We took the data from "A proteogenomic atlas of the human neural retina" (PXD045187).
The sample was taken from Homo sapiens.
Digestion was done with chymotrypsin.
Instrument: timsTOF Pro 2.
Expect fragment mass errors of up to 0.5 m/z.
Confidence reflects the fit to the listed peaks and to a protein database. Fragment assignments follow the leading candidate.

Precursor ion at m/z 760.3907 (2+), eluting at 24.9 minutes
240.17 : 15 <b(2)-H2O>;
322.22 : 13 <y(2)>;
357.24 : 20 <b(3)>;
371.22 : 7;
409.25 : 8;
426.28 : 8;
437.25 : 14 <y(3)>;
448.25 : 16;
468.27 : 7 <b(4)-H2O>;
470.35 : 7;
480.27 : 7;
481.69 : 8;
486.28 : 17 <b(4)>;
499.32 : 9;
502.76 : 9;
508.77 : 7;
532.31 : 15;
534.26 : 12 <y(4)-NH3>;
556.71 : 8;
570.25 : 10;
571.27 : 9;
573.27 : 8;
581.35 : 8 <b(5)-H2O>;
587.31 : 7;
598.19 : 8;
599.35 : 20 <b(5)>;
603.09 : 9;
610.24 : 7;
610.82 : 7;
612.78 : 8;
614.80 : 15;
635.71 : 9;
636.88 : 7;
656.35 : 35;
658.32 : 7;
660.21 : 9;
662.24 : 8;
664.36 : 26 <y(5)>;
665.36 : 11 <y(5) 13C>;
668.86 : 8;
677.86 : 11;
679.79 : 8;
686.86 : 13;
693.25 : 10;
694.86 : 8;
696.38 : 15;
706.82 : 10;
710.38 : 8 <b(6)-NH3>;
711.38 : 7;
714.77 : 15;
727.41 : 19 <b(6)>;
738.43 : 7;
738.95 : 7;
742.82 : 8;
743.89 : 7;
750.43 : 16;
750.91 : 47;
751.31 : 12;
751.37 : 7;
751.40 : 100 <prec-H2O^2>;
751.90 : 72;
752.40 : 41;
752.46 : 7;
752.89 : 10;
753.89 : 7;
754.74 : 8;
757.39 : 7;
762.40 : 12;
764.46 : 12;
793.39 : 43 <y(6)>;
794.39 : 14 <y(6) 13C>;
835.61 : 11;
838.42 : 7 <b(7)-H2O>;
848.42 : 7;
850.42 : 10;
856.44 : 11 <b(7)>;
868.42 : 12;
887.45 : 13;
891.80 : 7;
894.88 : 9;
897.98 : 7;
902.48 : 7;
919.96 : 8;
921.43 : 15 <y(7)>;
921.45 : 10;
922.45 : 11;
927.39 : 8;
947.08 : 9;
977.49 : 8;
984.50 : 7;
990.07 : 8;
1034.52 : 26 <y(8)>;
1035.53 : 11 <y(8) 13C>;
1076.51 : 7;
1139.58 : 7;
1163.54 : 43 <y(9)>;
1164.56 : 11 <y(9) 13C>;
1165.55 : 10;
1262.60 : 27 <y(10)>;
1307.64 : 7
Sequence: EKVELQELNDRF (confidence 99%)
Modifications: none
Error: -0.6 ppm
Bonds covered: 8 of 11
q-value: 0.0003
Specificity: one end was not made by the enzyme
Stretches of unproven order: E1-K2, L8-N9, R11-F12